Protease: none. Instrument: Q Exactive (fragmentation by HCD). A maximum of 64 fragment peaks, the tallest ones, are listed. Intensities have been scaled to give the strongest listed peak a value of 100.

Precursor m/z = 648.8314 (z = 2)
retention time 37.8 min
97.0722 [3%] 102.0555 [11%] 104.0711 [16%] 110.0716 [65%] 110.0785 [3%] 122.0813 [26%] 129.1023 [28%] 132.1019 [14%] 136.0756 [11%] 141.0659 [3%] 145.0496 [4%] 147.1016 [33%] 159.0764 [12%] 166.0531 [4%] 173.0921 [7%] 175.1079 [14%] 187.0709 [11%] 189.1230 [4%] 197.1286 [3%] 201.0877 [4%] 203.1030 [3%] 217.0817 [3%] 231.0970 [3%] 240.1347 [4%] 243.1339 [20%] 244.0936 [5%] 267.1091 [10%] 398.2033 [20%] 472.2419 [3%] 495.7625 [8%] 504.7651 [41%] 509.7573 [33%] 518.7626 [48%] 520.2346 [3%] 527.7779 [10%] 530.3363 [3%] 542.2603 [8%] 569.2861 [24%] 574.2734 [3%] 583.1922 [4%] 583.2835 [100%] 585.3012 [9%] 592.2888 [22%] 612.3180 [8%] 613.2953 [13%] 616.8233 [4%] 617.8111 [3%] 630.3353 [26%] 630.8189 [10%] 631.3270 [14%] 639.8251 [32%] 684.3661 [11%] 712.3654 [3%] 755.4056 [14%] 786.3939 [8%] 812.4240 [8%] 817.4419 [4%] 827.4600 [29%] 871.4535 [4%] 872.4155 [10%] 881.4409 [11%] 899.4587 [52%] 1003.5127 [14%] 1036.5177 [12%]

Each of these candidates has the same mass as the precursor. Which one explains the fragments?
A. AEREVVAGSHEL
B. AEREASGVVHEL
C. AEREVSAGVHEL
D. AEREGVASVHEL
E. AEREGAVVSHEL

AEREVVAGSHEL, listed as A. b and y ion matches: 14 for A, 7 for B, 9 for C, 7 for D and 8 for E.

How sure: 0.99
Explained peaks: 583.2835 (b11^2), 110.0716 (H immonium), 899.4587 (b9), 518.7626 (b10^2), 509.7573 (b10-H2O^2), 639.8251 (p-H2O^2), 398.2033 (y3), 243.1339 (y2-H2O), 755.4056 (b7), 132.1019 (y1), 613.2953 (y6), 1036.5177 (b10), 102.0555 (E immonium), 684.3661 (b6), 881.4409 (b9-H2O), 267.1091 (HE internal), 585.3012 (b5), 542.2603 (y5), 812.4240 (b8), 173.0921 (a2), 201.0877 (b2), 574.2734 (b11-H2O^2), 712.3654 (y7)